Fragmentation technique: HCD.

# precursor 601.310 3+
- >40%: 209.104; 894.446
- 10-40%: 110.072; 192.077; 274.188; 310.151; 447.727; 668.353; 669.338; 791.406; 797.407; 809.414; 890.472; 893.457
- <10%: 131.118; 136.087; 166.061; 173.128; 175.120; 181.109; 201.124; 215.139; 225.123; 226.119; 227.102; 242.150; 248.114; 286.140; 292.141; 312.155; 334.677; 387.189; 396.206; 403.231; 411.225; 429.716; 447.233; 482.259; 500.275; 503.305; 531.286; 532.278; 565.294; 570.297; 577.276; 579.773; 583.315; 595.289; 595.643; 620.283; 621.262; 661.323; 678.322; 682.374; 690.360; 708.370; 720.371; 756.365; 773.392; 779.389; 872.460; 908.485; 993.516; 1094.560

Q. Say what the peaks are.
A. 894.446: y_7; 209.104: b_2; 274.188: y_2; 791.406: b_8-H2O; 447.727: y_7++; 890.472: b_9-H2O; 668.353: y_5; 110.072: immonium H; 809.414: b_8; 310.151: b_3; 531.286: y_4; 175.120: y_1; 181.109: a_2; 595.289: b_6; 1094.560: y_9; 993.516: y_8; 908.485: b_9; 708.370: b_7; 690.360: b_7-H2O; 577.276: b_6-H2O; 387.189: int. TGLD; 201.124: int. TV; 595.643: p-NH3+++; 334.677: y_5++; 621.262: int. PQ[Deamidated]HQE; 403.231: y_3; 215.139: int. LT; 173.128: int. TV-CO; 292.141: b_3-H2O; 227.102: int. PQ[Deamidated]; 779.389: y_6-H2O; 396.206: b_8-H2O++; 756.365: b_14-NH3++; 286.140: int. GLD

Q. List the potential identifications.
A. AHTGLDLTVPQ[Deamidated]HQEVR
Certainty: probable, 90%
Could also be: AHTGLDLTVPQHQ[Deamidated]EVR (outside chance, 10%)
The doubt is over which residue is modified.

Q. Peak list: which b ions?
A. b2, b3, b6, b7, b8 and b9.